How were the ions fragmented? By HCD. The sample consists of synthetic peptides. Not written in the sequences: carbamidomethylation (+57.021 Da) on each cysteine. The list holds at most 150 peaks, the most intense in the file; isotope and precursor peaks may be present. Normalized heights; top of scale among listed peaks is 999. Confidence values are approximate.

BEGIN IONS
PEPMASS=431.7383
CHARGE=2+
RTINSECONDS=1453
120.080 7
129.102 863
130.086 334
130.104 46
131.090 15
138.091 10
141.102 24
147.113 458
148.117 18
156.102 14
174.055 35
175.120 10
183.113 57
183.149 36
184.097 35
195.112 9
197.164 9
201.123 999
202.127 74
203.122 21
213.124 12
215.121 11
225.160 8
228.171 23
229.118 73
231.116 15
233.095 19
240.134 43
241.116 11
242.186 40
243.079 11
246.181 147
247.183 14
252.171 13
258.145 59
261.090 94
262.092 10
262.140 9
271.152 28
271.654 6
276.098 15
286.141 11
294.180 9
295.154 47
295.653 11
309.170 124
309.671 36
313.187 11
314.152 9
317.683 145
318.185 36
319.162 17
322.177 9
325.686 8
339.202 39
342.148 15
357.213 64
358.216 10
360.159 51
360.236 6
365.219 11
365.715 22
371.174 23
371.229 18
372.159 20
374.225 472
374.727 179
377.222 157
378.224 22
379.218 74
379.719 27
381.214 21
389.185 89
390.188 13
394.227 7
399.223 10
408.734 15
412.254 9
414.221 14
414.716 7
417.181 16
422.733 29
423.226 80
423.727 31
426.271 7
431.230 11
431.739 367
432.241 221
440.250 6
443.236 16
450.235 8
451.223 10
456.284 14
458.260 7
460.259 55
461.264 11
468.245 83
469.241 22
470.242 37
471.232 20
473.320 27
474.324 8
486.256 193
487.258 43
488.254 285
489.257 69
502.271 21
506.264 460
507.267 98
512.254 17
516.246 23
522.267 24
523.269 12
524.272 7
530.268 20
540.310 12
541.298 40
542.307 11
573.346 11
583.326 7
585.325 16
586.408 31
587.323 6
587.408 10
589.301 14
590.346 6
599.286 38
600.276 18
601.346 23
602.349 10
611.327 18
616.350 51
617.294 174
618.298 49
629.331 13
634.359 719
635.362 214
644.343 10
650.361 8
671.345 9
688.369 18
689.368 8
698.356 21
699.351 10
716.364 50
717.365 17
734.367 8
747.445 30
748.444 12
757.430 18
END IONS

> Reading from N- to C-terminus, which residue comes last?
It is lysine (K).

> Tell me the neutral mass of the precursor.
Take the m/z, subtract 1.00728, multiply what remains by 2, and you get 861.462 Da.

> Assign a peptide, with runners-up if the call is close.
DLKEMVK
Confidence in the match: confident

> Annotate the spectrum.
201.12: a(2)+, 129.10: y(1)-H2O+, 634.36: y(5)+, 374.23: y(6)++, 506.26: y(4)+, 147.11: y(1)+, 431.74: precursor++, 130.09: y(1)-NH3+, 488.25: y(4)-H2O+, 432.24: precursor++ iso1, 635.36: y(5)+ iso1, 486.26: b(4)+, 374.73: y(6)++ iso1, 617.29: b(5)+, 377.22: y(3)+, 246.18: y(2)+, 317.68: y(5)++, 309.17: y(5)-NH3++, 507.27: y(4)+ iso1, 261.09: internal-EM, 389.19: internal-KEM, 468.25: b(4)-H2O+, 423.23: precursor-NH3++, 202.13: a(2)+ iso1, 229.12: b(2)+, 489.26: y(4)-H2O+ iso1, 357.21: b(3)+, 258.15: internal-KE, 616.35: y(5)-H2O+, 360.16: internal-EMV, 716.36: b(6)+, 618.30: b(5)+ iso1, 130.10: y(1)-H2O+ iso1, 487.26: b(4)+ iso1, 240.13: internal-KE-H2O, 242.19: internal-LK, 339.20: b(3)-H2O+, 599.29: b(5)-H2O+, 309.67: y(5)-NH3++ iso1, 318.19: y(5)++ iso1, 423.73: precursor-NH3++ iso1, 747.45: y(6)+, 422.73: precursor-H2O++, 371.17: internal-KEM-H2O, 228.17: y(2)-H2O+, 365.72: y(6)-NH3++, 378.22: y(3)+ iso1, 203.12: internal-MV-CO, 698.36: b(6)-H2O+, 502.27: internal-LKEM, 233.10: internal-EM-CO, 148.12: y(1)+ iso1, 688.37: a(6)+, 371.23: internal-LKE, 717.37: b(6)+ iso1, 131.09: y(1)-NH3+ iso1, 342.15: internal-EMV-H2O, 231.12: internal-MV, 589.30: a(5)+, 247.18: y(2)+ iso1, 390.19: internal-KEM iso1, 748.44: y(6)+ iso1, 243.08: internal-EM-H2O, 365.22: y(6)-H2O++, 358.22: b(3)+ iso1, 262.09: internal-EM iso1, 689.37: a(6)+ iso1, 458.26: a(4)+

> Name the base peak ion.
m/z: 201.123 | Ion: a(2)+ | Description: the first 2 residues (DL), charge 1+, minus CO